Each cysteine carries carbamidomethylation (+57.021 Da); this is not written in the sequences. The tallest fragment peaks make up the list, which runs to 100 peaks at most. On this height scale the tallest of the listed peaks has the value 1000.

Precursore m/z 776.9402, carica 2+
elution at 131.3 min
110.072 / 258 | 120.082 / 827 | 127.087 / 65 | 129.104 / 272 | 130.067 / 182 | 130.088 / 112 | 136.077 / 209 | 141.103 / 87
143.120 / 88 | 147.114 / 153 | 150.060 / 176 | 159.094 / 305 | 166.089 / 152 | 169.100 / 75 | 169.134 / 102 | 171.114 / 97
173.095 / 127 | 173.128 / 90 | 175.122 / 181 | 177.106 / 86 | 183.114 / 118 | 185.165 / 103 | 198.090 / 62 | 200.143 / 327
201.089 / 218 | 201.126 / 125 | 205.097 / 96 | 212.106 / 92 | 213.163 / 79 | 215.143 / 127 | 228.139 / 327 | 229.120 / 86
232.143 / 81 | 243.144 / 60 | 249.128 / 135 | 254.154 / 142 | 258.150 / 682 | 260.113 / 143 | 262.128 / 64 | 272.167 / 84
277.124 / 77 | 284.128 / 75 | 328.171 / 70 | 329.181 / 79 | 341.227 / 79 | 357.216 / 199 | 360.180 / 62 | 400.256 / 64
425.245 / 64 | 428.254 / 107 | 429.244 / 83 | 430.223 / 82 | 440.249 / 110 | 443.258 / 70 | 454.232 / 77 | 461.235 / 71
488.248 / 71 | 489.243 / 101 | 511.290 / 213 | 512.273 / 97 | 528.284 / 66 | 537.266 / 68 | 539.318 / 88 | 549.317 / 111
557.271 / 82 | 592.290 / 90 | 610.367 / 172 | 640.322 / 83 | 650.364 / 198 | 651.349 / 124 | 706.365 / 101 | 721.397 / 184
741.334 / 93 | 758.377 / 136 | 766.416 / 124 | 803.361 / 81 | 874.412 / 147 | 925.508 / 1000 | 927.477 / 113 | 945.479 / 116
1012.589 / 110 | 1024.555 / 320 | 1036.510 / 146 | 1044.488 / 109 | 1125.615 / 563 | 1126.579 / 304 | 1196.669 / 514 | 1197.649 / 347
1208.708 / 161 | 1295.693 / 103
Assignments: 175.122 is y1, 232.143 is y2, 549.317 is y5, 650.364 is y6, 721.397 is y7, 925.508 is y9, 1024.555 is y10, 1125.615 is y11, 1196.669 is y12, 1295.693 is y13, 258.150 is b3, 357.216 is b4, 428.254 is b5, 511.290 is b6-H2O, 610.367 is b7-H2O, 400.256 is a5, 120.082 is immonium F
Top candidate: SGIVATVFGATGFLGR
Estimated confidence: 99%
Modifications: none
Elemental formula: C71H113N19O20
Precursor mass error: +16.0 ppm
Matched intensity: 38%
Cleavages seen: 10 of 15
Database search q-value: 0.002
Species: Homo sapiens
Observed mass: 1551.866 Da
Residues the ladder does not order: S1-I3, F8-G9, G12-L14

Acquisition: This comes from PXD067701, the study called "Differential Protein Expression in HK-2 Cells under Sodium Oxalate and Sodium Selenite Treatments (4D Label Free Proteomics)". The sample was prepared from Homo sapiens. Sample conditions: strain: HK-2; material: cells. Proteins were subjected to digestion with trypsin. Which instrument and fragmentation? Q Exactive and HCD.